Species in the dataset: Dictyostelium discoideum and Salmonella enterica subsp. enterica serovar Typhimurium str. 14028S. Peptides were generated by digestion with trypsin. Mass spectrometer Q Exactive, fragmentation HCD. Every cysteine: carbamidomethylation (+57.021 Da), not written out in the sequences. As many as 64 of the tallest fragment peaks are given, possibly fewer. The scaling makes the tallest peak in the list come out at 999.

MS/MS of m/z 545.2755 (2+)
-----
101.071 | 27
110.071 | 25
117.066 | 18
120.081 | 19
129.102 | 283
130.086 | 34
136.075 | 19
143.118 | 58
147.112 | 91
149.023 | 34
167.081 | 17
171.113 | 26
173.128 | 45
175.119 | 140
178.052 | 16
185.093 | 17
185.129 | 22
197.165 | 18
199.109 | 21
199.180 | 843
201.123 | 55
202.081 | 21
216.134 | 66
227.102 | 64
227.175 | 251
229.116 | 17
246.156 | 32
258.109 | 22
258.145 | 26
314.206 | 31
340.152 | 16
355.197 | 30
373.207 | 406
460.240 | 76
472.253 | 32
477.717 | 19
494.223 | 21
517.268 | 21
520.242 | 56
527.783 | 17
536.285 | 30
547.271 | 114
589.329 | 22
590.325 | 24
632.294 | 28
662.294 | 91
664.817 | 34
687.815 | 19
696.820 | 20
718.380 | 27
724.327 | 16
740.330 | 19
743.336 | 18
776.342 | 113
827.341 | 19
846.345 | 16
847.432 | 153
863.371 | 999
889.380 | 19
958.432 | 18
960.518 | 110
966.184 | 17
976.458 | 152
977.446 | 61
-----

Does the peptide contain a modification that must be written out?
No reportable modification.

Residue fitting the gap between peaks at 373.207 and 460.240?
The observed gap, 87.033, agrees with the residue mass of serine (S), 87.032.

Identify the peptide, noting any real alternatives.
  LLSNDSSPEK, 99%

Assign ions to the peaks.
y1-H2O 129.10
y1-NH3 130.09
y1 147.11
internal SP-H2O 167.08
internal LS-CO 173.13
internal SP 185.09
internal PE-CO 199.11
a2 199.18
internal LS 201.12
internal SN 202.08
internal PE 227.10
b2 227.18
y2-H2O 258.15
b3 314.21
y3-H2O 355.20
y3 373.21
y4 460.24
y5 547.27
y6 662.29
y7 776.34
y8-NH3 846.35
y8 863.37
y9 976.46

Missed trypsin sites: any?
No, none.

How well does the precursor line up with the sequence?
The expected m/z is 545.2748, making the error +1.4 ppm.

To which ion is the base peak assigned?
The signal at m/z 863.371 corresponds to y8, namely the last 8 residues (SNDSSPEK), charge 1+.

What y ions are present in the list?
y1, y3, y4, y5, y6, y7, y8 and y9.